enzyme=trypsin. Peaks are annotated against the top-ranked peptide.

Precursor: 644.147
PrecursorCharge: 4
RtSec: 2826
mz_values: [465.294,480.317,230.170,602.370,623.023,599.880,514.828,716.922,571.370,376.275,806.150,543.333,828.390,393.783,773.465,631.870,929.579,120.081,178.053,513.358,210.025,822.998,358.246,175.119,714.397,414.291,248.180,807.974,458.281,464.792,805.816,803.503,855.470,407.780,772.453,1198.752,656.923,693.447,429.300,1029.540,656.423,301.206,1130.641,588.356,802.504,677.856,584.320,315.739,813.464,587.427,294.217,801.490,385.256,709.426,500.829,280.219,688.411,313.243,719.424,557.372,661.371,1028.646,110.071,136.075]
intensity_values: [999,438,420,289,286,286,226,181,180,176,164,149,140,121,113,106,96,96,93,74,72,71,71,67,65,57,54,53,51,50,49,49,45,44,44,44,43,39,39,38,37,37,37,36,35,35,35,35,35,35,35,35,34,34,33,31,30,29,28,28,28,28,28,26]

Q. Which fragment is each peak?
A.
376.275,y1 +K(tmt)
602.370,y3 +PE
480.317,y4^2+ +K(tmt)
588.356,y6^2+ +TD
631.870,y7^2+ +S
688.411,y8^2+ +I
716.922,y9^2+ +G
773.465,y10^2+ +L
822.998,y11^2+ +V
587.427,b1 +(tmt)-K(tmt)
294.217,b1^2+
358.246,b3^2+ +AG
407.780,b4^2+ +V
929.579,b5 +D
465.294,b5^2+
1028.646,b6 +V
514.828,b6^2+
571.370,b7^2+ +L
1198.752,b8 +G
599.880,b8^2+
656.423,b9^2+ +I
807.974,b12^2+ +STD
661.371,int STDK(tmt)
230.170,intact tag
656.923,b9^2+ iso1

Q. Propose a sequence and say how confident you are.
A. (tmt)-K(tmt)AGVDVLGISTDK(tmt)PEK(tmt)
Match confidence: high
Probably co-isolated: (tmt)-LDQAGVSELATNQK(tmt)/3 at m/z 644.70, with b2 458.281, b5 714.397, y4 719.424, b6 813.464, b8 1029.540